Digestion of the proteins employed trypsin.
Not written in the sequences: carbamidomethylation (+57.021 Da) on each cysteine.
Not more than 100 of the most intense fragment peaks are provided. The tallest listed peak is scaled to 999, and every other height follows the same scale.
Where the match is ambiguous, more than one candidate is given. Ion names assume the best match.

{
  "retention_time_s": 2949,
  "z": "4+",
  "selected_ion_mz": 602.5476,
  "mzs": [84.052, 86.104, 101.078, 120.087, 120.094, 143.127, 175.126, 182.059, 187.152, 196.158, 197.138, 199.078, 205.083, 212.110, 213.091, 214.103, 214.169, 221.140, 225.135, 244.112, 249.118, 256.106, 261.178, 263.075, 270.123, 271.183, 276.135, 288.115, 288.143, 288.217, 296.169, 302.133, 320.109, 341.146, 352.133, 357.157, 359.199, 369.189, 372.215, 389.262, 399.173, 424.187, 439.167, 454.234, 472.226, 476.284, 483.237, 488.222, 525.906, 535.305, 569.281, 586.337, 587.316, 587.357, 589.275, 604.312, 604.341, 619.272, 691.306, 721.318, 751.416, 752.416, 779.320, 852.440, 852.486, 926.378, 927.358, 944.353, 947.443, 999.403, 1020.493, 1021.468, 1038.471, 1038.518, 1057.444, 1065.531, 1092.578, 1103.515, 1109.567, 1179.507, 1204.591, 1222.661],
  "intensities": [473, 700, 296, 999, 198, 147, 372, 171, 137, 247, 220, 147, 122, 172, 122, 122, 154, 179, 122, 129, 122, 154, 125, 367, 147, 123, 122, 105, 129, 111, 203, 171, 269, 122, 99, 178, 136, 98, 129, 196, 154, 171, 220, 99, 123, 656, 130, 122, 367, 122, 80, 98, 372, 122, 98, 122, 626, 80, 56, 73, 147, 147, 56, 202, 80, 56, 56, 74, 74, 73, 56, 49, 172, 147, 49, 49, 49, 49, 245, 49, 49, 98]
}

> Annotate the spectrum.
y4 = 476.284; y5 = 604.341; y1 = 175.126; y5-NH3 = 587.316; y10 = 1109.567; y7 = 852.440; y3 = 389.262; b3 = 302.133; y6 = 751.416; y14-NH3++ = 752.416; y9 = 1038.518; y3-NH3 = 372.215; y2-NH3 = 271.183; internal GET = 288.115; internal M(ox)GF = 352.133; y5-H2O = 586.337; y11 = 1222.661; b9 = 944.353; b9-H2O = 926.378; y9-H2O = 1020.493; y9-NH3 = 1021.468; b10 = 1057.444; y11-H2O = 1204.591

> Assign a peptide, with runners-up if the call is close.
- SVDM(ox)GFFSGIQLAGETFQSTLR: 99%

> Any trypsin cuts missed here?
Missed sites: 0.